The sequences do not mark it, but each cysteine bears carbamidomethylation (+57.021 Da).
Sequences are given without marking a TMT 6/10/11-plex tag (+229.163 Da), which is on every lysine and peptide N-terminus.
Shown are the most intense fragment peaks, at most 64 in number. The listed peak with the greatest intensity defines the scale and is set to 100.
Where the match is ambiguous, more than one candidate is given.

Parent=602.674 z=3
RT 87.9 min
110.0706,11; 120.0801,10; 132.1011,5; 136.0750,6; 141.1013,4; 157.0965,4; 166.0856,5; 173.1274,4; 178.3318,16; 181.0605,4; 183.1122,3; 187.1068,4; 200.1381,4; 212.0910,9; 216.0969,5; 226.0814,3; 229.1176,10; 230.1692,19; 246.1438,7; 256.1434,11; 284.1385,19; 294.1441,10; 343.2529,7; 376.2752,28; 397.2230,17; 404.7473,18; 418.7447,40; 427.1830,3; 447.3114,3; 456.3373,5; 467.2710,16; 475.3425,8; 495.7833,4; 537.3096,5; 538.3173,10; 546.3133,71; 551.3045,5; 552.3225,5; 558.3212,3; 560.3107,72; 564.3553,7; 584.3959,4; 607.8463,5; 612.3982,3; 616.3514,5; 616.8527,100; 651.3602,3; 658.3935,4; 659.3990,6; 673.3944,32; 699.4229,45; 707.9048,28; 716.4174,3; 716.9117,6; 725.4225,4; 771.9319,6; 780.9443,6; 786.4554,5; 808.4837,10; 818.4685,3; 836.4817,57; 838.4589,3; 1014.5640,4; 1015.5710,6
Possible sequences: {"LLQDHPWLLSQNL": "almost certain"}
Modifications: only the fixed ones
Chemical formula: C81[13C]4H133N20[15N]O22
Monoisotopic mass: 1805.0039 Da
Backbone bonds with an ion: 12 of 12
From protein: ATP-citrate synthase (ACLY, P53396)
Peptide ends: one end was not made by the enzyme
Stretches of unproven order: none
Fragment annotation:
110.0706	immonium H
132.1011	y1
216.0969	internal SQ
229.1176	y2-NH3
230.1692	whole tag
246.1438	y2
256.1434	internal PW-CO
284.1385	internal PW
343.2529	b1
397.2230	internal PWL
418.7447	b5 2+
456.3373	b2
467.2710	b6 2+
551.3045	b7-H2O 2+
560.3107	b7 2+
584.3959	b3
607.8463	b8-H2O 2+
616.8527	b8 2+
673.3944	b9 2+
699.4229	b4
707.9048	b10-H2O 2+
716.9117	b10 2+
771.9319	b11-H2O 2+
780.9443	b11 2+
808.4837	a5
818.4685	b5-H2O
836.4817	b5

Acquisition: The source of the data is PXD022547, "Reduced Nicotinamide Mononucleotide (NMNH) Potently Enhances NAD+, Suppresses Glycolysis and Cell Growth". The biological material was derived from Homo sapiens. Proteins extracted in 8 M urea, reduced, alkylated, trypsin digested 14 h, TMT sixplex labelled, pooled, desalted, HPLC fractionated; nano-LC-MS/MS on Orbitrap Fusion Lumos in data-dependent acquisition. Recorded for this sample: material: cultured cells. Protease for the digest: trypsin. Spectra from Orbitrap Fusion Lumos, fragmentation method HCD.